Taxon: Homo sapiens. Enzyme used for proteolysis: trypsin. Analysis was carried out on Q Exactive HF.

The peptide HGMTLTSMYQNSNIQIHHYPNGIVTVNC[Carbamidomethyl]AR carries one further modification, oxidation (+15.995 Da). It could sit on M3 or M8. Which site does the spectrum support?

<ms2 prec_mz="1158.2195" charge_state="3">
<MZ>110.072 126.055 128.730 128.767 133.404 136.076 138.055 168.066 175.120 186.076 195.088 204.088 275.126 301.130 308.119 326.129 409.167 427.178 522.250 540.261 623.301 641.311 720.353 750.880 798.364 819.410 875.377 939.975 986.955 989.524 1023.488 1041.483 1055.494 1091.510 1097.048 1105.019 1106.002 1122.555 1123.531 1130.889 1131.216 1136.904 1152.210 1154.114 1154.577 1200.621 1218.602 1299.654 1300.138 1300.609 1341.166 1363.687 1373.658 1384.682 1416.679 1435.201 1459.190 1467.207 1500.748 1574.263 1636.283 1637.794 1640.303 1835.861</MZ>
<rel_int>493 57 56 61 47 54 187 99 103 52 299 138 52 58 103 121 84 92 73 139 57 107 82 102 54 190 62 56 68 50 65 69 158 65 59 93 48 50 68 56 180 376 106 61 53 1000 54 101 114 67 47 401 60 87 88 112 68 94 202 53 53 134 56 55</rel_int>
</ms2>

With the modification on M8 there is a fit to b3 at 326.129, b5 at 540.261 and b6 at 641.311; with it on M3 there is not. Answer: M8 (HGMTLTSM[Oxidation]YQNSNIQIHHYPNGIVTVNC[Carbamidomethyl]AR).

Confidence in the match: near certain, 99%
Interpreted peaks:
175.12 → y1 +R
720.35 → y6
819.41 → y7 +V
989.52 → y9 +GI
1200.62 → y11 +PN
1363.69 → y12 +Y
1500.75 → y13 +H
750.88 → y13 2+
1637.79 → y14 +H
939.98 → y16 2+ +QI
1097.05 → y19 2+ +SNI
1299.65 → y22 2+ +YQN
1416.68 → y24 2+ +SM[Oxidation]
1467.21 → y25 2+ +T
1574.26 → y27 2+ +TL
195.09 → b2 +HG
326.13 → b3 +M
427.18 → b4 +T
540.26 → b5 +L
641.31 → b6 +T
875.38 → b8 +SM[Oxidation]
1835.86 → b16
986.96 → b17 2+ +H
1055.49 → b18 2+ +H
1384.68 → y24-CH4SO 2+
1435.20 → y25-CH4SO 2+
308.12 → b3-H2O
409.17 → b4-H2O
522.25 → b5-H2O
623.30 → b6-H2O
1152.21 → precursor-H2O 3+
275.13 → internal-HH
301.13 → internal-HY
110.07 → H immonium
136.08 → Y immonium